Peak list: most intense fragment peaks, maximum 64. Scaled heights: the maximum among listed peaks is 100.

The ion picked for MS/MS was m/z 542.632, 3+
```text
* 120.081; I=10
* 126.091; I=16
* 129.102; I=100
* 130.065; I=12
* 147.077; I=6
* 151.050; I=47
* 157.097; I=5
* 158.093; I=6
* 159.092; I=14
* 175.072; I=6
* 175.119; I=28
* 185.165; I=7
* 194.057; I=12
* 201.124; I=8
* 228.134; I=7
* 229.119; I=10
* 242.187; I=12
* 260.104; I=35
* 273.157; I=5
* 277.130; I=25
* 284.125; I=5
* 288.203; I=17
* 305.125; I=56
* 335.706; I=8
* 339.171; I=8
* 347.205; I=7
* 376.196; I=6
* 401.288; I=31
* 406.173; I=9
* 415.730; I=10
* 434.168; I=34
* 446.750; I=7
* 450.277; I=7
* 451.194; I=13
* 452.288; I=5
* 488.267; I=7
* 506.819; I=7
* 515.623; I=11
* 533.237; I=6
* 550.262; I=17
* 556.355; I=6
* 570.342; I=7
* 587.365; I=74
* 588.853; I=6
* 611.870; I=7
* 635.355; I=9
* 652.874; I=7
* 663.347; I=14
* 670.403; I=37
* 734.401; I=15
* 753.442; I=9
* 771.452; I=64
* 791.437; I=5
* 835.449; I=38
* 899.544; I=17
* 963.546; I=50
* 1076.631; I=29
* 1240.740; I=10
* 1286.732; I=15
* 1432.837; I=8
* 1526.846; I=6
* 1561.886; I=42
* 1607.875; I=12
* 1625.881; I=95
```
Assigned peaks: -
Top candidate: unassigned

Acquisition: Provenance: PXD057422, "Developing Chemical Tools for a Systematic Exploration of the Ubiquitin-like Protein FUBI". Sample origin: Homo sapiens. Experimental condition: strain: HEK293T; material: cell lysate pulldown; extract: neutravidin affinity pulldown. Protein cleavage by trypsin. The instrument used was Orbitrap Exploris 480. Fragment peaks have been charge-reduced to 1+ wherever their charge could be determined.